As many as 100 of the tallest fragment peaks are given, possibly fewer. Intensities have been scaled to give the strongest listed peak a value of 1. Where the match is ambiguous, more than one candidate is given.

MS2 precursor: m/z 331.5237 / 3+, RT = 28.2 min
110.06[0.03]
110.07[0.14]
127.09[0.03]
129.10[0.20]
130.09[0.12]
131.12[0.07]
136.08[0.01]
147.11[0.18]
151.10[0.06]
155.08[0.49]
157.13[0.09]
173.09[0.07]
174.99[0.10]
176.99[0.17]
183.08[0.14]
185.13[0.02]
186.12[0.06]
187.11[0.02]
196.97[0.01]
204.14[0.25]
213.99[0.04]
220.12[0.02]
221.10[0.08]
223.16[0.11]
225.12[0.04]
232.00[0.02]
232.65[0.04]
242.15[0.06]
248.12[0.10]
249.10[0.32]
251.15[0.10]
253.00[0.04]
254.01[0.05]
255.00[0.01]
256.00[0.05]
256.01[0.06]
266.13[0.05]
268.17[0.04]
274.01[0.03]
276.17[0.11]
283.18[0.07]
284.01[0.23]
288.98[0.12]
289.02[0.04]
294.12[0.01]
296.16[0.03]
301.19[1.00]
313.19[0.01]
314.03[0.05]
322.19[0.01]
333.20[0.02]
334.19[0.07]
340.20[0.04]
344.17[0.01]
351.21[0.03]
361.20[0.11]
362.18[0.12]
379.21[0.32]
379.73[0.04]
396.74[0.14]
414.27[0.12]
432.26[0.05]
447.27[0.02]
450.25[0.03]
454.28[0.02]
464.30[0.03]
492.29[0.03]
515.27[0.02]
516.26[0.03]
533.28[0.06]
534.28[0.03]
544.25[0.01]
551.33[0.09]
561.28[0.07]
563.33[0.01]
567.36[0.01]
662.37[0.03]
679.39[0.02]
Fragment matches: 147.11: y1, 204.14: y2, 301.19: y3, 151.10: y3²⁺, 414.27: y4, 551.33: y5, 276.17: y5²⁺, 679.39: y6, 340.20: y6²⁺, 396.74: y7²⁺, 432.26: y8²⁺, 129.10: y1-H2O, 130.09: y1-NH3, 186.12: y2-H2O, 187.11: y2-NH3, 283.18: y3-H2O, 662.37: y6-NH3, 183.08: b2-H2O, 296.16: b3-H2O, 561.28: b5-H2O, 173.09: a2, 268.17: int. IPG, 313.19: int. ALQ, 379.21: int. LQH, 450.25: int. ALQH, 492.29: int. LQHI, 110.07: imm H
First choice: EALQHIPGK 0.99
Formula: C44H73N13O13
Bonds covered: 8 of 8
Source protein: GON-4-like protein (GON4L, Q3T8J9)
Organism: Homo sapiens
Observed mass: 991.549 Da
Stretches of unproven order: none

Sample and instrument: Sampled organism(s): Homo sapiens. For digestion, trypsin was used. Fragmentation was done with HCD.